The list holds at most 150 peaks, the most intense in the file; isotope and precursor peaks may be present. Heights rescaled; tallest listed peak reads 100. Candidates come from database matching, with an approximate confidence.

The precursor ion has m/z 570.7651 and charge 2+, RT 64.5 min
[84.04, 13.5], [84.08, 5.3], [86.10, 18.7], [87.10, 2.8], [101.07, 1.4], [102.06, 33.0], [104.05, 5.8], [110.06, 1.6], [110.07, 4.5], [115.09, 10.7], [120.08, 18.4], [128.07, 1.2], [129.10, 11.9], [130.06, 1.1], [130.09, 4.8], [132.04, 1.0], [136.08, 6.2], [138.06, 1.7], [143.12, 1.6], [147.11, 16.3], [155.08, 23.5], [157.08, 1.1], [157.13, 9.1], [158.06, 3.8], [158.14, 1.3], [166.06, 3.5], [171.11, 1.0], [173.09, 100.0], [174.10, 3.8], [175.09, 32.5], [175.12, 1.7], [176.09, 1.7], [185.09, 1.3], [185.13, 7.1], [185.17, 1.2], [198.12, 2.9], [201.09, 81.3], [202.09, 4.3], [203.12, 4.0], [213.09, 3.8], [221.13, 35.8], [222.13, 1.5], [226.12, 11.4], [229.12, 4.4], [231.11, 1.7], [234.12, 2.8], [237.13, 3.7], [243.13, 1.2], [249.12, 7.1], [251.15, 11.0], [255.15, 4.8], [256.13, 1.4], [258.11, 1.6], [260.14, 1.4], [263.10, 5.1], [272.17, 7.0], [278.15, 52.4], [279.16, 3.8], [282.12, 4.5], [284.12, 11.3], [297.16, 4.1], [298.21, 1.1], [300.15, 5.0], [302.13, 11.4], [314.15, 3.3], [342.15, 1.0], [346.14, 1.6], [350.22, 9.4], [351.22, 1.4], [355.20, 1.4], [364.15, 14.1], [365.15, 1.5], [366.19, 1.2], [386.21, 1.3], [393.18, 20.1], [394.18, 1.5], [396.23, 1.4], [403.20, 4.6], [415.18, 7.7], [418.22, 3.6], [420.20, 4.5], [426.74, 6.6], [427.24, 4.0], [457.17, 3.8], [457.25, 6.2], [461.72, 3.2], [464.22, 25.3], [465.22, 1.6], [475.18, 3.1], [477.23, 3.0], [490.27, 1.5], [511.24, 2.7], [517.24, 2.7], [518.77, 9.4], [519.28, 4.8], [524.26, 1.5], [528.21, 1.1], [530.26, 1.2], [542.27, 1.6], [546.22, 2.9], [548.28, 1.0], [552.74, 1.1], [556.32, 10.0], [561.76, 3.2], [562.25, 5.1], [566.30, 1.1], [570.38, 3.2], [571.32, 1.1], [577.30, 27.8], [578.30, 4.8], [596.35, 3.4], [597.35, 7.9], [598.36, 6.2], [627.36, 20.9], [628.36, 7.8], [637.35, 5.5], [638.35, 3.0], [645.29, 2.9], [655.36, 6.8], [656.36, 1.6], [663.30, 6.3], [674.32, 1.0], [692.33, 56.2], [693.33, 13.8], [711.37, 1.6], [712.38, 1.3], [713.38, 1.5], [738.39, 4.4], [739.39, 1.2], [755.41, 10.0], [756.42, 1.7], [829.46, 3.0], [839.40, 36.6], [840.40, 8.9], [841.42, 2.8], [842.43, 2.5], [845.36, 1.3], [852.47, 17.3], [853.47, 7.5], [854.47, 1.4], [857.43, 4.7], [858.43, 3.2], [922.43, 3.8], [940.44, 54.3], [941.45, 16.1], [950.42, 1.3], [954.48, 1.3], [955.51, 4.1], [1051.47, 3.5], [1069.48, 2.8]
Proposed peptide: AETFDLADMK
ID confidence: secure, 99%
PTMs: none
Calculated mass: 1139.5169 Da
Precursor mass error: -1.1 ppm
Matched intensity: 66%
Bonds covered: 9 of 9
Protein: Ribosome-recycling factor (frr, A0A3G8M1L0)
Position in protein: 2-11
Peak annotations:
- immonium E-H2O, 84.04
- immonium K-NH3, 84.08
- immonium L/I, 86.10
- immonium L/I iso1, 87.10
- immonium E, 102.06
- immonium M, 104.05
- immonium F, 120.08
- y1-H2O, 129.10
- y1-NH3, 130.09
- y1, 147.11
- internal-LA-CO, 157.13
- internal-LA-CO iso1, 158.14
- a2, 173.09
- a2 iso1, 174.10
- internal-LA, 185.13
- b2, 201.09
- b2 iso1, 202.09
- internal-TF-CO, 221.13
- internal-TF-CO iso1, 222.13
- internal-DL, 229.12
- internal-TF-H2O, 231.11
- internal-TF, 249.12
- y2-H2O, 260.14
- internal-FD, 263.10
- y2, 278.15
- y2 iso1, 279.16
- b3-H2O, 284.12
- internal-DLA, 300.15
- b3, 302.13
- internal-TFD-H2O, 346.14
- internal-TFD, 364.15
- internal-TFD iso1, 365.15
- y3, 393.18
- y3 iso1, 394.18
- internal-DLAD, 415.18
- y7++, 420.20
- y8-H2O++, 461.72
- y4, 464.22
- y4 iso1, 465.22
- internal-TFDL, 477.23
- b5-H2O, 546.22
- precursor-H2O++, 561.76
- precursor-NH3++, 562.25
- y5, 577.30
- y5 iso1, 578.30
- y6-H2O, 674.32
- y6, 692.33
- y6 iso1, 693.33
- y7, 839.40
- y7 iso1, 840.40
- b8-H2O, 845.36
- y8-H2O, 922.43
- y8, 940.44
- y8 iso1, 941.45
- y9-H2O, 1051.47
- y9, 1069.48

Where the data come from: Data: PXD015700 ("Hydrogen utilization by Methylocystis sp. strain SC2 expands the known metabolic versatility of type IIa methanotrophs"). The sample comes from Methylocystis hydrogenophila. The sample: strain: SC2; material: cells. Protein digestion was performed with trypsin. Mass spectrometer used: Q Exactive.